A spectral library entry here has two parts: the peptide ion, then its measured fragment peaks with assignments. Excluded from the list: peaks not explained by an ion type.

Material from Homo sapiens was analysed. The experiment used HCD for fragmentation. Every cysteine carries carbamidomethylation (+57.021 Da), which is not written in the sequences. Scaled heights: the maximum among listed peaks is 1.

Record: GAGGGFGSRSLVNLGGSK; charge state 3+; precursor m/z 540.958
147.112	0.02 y1
173.128	0.03 internal SL-CO
186.086	0.02 b3
201.123	0.02 internal SL
234.144	0.03 y2
243.109	0.02 b4
291.167	0.01 y3
348.186	0.11 y4
461.270	0.02 y5
534.949	0.13 p-H2O 3+
575.315	0.10 y6
587.827	0.26 y12 2+
661.358	0.11 y13 2+
674.377	0.03 y7
681.351	0.02 y14-NH3 2+
689.873	0.12 y14 2+
690.372	0.16 y14 2+ 13C
709.378	0.06 y15-H2O 2+
718.384	0.23 y15 2+
718.886	0.23 y15 2+ 13C
737.891	0.02 y16-H2O 2+
738.393	0.02 y16-H2O 2+ 13C
746.894	1.00 y16 2+
How sure: 90%

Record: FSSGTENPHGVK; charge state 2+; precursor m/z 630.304
120.081	1.00 imm F
129.102	0.22 y1-H2O
147.112	0.18 y1
207.112	0.43 a2
217.097	0.13 b2-H2O
303.201	0.16 y3
537.315	0.53 y5
651.352	0.20 y6
881.448	0.13 y8
938.463	0.22 y9
1025.507	0.48 y10
1112.530	0.17 y11
How sure: 99%